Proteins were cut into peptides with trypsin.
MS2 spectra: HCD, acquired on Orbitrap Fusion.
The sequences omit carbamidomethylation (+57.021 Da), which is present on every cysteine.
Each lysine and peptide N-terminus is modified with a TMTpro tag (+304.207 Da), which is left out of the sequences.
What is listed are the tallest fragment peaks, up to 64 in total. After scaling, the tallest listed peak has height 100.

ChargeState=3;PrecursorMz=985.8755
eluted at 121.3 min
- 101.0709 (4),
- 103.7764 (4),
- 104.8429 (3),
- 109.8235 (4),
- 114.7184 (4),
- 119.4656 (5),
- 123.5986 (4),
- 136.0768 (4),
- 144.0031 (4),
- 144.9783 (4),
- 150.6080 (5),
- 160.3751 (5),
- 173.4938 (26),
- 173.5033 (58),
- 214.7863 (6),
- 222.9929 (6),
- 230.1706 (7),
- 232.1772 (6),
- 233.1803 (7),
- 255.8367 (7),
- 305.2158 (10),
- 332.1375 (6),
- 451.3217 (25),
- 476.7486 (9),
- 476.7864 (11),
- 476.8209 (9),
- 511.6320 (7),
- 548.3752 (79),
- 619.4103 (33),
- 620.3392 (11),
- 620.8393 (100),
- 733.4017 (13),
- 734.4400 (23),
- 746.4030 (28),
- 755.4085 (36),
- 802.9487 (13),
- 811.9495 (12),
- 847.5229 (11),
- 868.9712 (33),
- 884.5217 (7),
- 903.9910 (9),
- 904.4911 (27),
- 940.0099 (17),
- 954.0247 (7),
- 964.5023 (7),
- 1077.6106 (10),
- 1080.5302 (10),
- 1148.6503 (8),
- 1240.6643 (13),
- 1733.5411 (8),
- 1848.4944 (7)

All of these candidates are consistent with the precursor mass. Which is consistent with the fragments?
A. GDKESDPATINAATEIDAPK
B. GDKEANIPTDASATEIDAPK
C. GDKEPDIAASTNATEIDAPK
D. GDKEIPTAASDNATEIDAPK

A, peptide GDKESDPATINAATEIDAPK.

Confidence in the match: 0.99
Fragment ions:
mz,ion
305.2158,intact tag
451.3217,y1
548.3752,y2
619.4103,y3
620.8393,b6^2
734.4400,y4
746.4030,b9-H2O^2
755.4085,b9^2
802.9487,b10-H2O^2
811.9495,b10^2
847.5229,y5
868.9712,b11^2
904.4911,b12^2
940.0099,b13^2
1077.6106,y7
1148.6503,y8
1240.6643,b6